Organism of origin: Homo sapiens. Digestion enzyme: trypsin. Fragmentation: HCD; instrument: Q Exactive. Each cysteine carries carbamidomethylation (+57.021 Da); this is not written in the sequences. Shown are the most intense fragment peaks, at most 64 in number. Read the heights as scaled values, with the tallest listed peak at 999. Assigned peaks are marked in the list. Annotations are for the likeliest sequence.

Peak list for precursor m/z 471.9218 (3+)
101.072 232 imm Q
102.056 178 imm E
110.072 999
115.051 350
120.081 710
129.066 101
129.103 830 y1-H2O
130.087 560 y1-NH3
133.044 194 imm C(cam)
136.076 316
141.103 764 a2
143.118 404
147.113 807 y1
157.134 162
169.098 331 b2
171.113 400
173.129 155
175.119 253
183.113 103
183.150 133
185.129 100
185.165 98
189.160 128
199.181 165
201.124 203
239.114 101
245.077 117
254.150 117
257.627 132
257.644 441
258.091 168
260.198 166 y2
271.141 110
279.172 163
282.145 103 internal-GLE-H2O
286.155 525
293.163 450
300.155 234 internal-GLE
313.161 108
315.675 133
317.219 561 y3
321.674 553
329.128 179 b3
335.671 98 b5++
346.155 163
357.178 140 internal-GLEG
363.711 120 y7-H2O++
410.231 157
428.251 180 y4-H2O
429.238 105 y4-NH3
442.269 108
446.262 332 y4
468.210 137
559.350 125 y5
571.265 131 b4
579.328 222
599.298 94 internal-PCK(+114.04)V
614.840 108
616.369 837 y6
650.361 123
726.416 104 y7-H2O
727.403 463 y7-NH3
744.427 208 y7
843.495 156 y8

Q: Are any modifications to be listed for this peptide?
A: Yes, as follows: a diglycine remnant of ubiquitin on K4.

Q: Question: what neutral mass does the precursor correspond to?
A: In daltons, 1412.744, from (m/z − 1.00728) × 3.

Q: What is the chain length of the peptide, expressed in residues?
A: The peptide is 12 residues long.

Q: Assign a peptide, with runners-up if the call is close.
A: APCK(+114.04)VQGLEGIK (0.99)